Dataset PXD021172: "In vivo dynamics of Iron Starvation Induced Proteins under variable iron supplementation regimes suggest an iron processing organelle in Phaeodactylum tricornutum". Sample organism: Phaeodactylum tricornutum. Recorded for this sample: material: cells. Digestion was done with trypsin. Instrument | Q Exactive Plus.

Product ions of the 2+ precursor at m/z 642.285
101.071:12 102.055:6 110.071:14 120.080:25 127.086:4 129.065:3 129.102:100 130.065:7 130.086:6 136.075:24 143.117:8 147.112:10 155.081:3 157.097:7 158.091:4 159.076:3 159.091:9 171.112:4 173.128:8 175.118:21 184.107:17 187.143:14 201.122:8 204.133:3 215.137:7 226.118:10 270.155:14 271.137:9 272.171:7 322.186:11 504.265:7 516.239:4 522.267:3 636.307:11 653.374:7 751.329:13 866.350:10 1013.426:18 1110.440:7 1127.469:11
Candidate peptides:
#1 (cam)-VNFDDNAEFR (0.85)
Molecular formula: C55H78N16O20 | Intensity explained: 54% | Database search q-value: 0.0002 | Organism: Phaeodactylum tricornutum | Precursor neutral mass: 1282.555 Da | Residues the ladder does not order: A7-E8
Fragment annotation:
102.055,imm E
120.080,imm F
129.102,a1
157.097,b1
158.091,y1-NH3
175.118,y1
271.137,b2
322.186,y2
522.267,y4
636.307,y5
751.329,y6
866.350,y7
1013.426,y8
1110.440,y9-NH3
1127.469,y9